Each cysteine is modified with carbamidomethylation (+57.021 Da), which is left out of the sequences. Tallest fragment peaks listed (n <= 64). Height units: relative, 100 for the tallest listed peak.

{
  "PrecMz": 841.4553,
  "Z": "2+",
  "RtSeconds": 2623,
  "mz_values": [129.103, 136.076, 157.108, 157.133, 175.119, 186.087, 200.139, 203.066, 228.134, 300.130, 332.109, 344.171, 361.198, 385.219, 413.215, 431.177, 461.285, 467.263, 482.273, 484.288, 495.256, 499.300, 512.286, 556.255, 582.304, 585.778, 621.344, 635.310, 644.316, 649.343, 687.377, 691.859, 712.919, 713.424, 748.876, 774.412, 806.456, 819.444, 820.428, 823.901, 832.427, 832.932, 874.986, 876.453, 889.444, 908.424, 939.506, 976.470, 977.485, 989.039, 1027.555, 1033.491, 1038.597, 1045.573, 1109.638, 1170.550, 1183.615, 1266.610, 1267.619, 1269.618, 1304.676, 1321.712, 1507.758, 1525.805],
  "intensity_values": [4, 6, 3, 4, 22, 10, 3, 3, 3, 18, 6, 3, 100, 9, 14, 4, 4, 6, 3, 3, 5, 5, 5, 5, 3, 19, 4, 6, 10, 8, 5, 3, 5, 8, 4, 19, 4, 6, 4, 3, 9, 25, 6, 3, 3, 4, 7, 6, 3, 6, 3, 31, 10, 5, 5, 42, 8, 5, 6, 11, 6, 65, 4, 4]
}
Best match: RATAVPLVTEAPDWR
Confidence in the match: 0.90
Competing matches: none found
Chemical formula: C75H120N22O22; Calculated mass: 1680.8948 Da; Precursor error: +0.8 ppm; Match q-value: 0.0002; Source protein: Phosphoenolpyruvate carboxykinase [GTP] (pckG, Q0RCJ7); Residues: 421-435; Precursor neutral mass: 1680.896 Da
Peak labels: {"y1": 175.12, "y2": 361.20, "y5": 644.32, "y10": 1183.62, "y14": 1525.81, "b5": 499.30, "b10": 1038.60, "b11": 1109.64, "b13": 1321.71, "y1-H2O": 157.11, "y2-NH3": 344.17, "y4-NH3": 556.26, "b5-NH3": 482.27, "b13-NH3": 1304.68}

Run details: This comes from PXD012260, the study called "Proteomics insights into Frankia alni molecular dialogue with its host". The sample derives from Frankia alni ACN14a. Peptides were produced with trypsin as the protease. Instrument: Q Exactive.